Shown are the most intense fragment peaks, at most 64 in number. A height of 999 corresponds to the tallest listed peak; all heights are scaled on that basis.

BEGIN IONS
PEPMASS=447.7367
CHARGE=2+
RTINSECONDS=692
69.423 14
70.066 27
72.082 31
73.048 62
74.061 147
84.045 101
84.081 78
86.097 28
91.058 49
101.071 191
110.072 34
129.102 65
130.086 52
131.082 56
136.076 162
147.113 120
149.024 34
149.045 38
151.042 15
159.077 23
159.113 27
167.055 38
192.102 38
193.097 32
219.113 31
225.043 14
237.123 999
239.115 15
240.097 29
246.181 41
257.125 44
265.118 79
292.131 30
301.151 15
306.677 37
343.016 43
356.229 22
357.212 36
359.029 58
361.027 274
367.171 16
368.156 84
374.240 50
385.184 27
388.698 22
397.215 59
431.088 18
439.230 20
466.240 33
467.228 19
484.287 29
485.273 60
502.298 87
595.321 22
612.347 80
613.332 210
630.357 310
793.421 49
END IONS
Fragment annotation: y1 (147.113), y2 (246.181), y3 (374.240), y4 (502.298), y5 (630.357), y6 (793.421), y6++ (397.215), b2 (265.118), y1-H2O (129.102), y1-NH3 (130.086), y3-H2O (356.229), y3-NH3 (357.212), y4-H2O (484.287), y4-NH3 (485.273), y5-NH3 (613.332), y6-NH3++ (388.698), a1 (74.061), a2 (237.123), int QQ (257.125), int YQ (292.131), int QQQ (385.184), immonium V (72.082), immonium Q-NH3 (84.045), immonium K-NH3 (84.081), immonium Q (101.071), immonium Y (136.076)
Candidate peptides:
1) TYQQQVK - 0.99
Modifications: none; Elemental formula: C39H63N11O13; Theoretical neutral mass: 893.4607 Da; Precursor mass error: -2.0 ppm; Bonds covered: 6 of 6; Protein match: Serine hydroxymethyltransferase (glyA, A0A3G8M4P7); Protein positions: 288-294; Order not fixed by the main ion series: none

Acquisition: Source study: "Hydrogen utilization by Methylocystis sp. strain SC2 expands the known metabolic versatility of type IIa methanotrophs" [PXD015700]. The sample is from Methylocystis hydrogenophila. Recorded for this sample: strain: SC2; material: cells. The proteins had been digested by trypsin. The data come from Q Exactive.